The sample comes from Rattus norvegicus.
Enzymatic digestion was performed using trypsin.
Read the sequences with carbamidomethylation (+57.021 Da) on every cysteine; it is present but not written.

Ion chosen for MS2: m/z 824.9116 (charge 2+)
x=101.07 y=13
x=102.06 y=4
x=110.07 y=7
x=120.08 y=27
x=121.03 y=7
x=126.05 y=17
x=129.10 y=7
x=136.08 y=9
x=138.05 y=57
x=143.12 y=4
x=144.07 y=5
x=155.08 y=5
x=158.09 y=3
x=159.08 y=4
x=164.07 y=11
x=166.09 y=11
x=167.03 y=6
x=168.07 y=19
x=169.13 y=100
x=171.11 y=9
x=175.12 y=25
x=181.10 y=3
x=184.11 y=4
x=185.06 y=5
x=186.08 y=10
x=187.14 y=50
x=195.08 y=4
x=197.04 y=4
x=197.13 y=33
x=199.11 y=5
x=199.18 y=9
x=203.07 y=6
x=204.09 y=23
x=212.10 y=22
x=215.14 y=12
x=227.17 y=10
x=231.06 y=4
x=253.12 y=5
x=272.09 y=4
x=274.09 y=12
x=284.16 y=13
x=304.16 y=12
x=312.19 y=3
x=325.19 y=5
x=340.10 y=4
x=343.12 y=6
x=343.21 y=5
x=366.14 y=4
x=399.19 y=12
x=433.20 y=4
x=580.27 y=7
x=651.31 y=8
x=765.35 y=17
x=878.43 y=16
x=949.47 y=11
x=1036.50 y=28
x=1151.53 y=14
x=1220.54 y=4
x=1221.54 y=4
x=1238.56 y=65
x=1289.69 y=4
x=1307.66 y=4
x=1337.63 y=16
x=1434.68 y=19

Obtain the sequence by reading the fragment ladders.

The neutral mass calculated from the precursor m/z 824.9116 and charge 2+ is 1647.809 Da.

In the y series, reading runs from the C-terminus and begins at water plus a proton (19.018):
y1 175.12: +156.10 = R
y2 304.16: +129.04 = E
y3 433.20: +129.04 = E
y4 580.27: +147.07 = F
y5 651.31: +71.04 = A
y6 765.35: +114.04 = N
y7 878.43: +113.08 = L/I
y8 949.47: +71.04 = A
y9 1036.50: +87.03 = S
y10 1151.53: +115.03 = D
y11 1238.56: +87.03 = S
y12 1337.63: +99.07 = V
y13 1434.68: +97.05 = P
Final y -> MH+: 214.14 = a mass that would fit L/I + T

From the N-terminus, the b series, with one proton (1.007) as its origin:
b2 215.14: +214.13 = a mass that would fit L/I + T
b3 312.19: +97.05 = P

These singly charged ions give only part of the sequence: (214.13 Da)PVSDSALNAFEER. L = Leu or Ile.

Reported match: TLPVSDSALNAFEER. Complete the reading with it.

214.13: TL, 214.132 by calculation
Total: 1647.810 Da calculated, 1647.809 Da from the precursor.

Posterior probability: 99%
Matched peaks: [(175.12, "y_1"), (304.16, "y_2"), (433.20, "y_3"), (580.27, "y_4"), (651.31, "y_5"), (765.35, "y_6"), (878.43, "y_7"), (949.47, "y_8"), (1036.50, "y_9"), (1151.53, "y_10"), (1238.56, "y_11"), (1337.63, "y_12"), (1434.68, "y_13"), (215.14, "b_2"), (312.19, "b_3"), (158.09, "y_1-NH3"), (1220.54, "y_11-H2O"), (1221.54, "y_11-NH3"), (197.13, "b_2-H2O"), (187.14, "a_2"), (159.08, "internal-SA"), (185.06, "internal-SD-H2O"), (203.07, "internal-SD"), (284.16, "internal-PVS"), (399.19, "internal-PVSD"), (102.06, "E immonium"), (120.08, "F immonium")]